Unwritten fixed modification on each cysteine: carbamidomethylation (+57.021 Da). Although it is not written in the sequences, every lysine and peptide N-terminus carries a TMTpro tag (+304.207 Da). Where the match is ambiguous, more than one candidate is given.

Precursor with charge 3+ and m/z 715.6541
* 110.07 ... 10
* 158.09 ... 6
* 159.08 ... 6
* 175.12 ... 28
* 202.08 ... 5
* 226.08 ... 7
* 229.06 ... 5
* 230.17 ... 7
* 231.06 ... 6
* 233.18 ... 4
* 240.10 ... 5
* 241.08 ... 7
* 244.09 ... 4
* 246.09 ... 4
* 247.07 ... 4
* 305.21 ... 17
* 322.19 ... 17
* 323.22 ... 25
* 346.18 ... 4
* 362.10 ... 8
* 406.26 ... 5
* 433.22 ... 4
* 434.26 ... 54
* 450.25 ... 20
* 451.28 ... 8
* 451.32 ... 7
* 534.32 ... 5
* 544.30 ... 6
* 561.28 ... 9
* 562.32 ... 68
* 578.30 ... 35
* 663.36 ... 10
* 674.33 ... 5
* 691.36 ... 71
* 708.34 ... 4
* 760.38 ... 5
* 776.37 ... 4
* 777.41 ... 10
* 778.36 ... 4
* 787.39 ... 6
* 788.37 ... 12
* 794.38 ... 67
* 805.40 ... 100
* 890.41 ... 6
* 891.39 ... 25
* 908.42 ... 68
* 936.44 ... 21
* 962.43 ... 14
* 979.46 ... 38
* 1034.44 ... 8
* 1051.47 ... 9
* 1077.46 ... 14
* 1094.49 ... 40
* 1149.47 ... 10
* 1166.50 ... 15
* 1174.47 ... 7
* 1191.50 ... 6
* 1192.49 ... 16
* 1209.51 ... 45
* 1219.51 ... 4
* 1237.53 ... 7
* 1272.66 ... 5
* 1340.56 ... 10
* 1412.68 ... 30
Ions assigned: 158.09 y1-NH3; 175.12 y1; 202.08 NS internal; 226.08 EN-H2O internal; 231.06 DD internal; 244.09 EN internal; 246.09 NM internal; 247.07 MD internal; 305.21 whole tag; 322.19 y2; 362.10 MDD internal; 406.26 a1; 433.22 y3-NH3; 434.26 b1; 450.25 y3; 534.32 a2; 544.30 b2-H2O; 561.28 y4-NH3; 562.32 b2; 578.30 y4; 663.36 a3; 674.33 b3-NH3; 691.36 b3; 776.37 y6-H2O; 777.41 a4; 787.39 b4-H2O; 788.37 b4-NH3; 794.38 y6; 805.40 b4; 890.41 y7-H2O; 891.39 y7-NH3; 908.42 y7; 936.44 b5; 962.43 y8-NH3; 979.46 y8; 1034.44 b6-NH3; 1051.47 b6; 1077.46 y9-NH3; 1094.49 y9; 1149.47 b7-NH3; 1166.50 b7; 1191.50 y10-H2O; 1192.49 y10-NH3; 1209.51 y10; 1237.53 b8; 1340.56 y11
Ranked matches:
1) EQENMDDANSEQQFR (0.99)
Monoisotopic mass: 2143.9401 Da | Precursor error: +0.2 ppm | Intensity explained: 87% | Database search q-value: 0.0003 | Precursor neutral mass: 2143.940 Da

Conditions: The analysed material came from Rattus norvegicus. Recorded for this sample: material: hippocampus; time: young adult (8 weeks old at start); tmt mix: ethanol gavage and water gavage rats; fraction: 20. Enzymatic digestion was performed using trypsin. Instrument of acquisition: Q Exactive HF.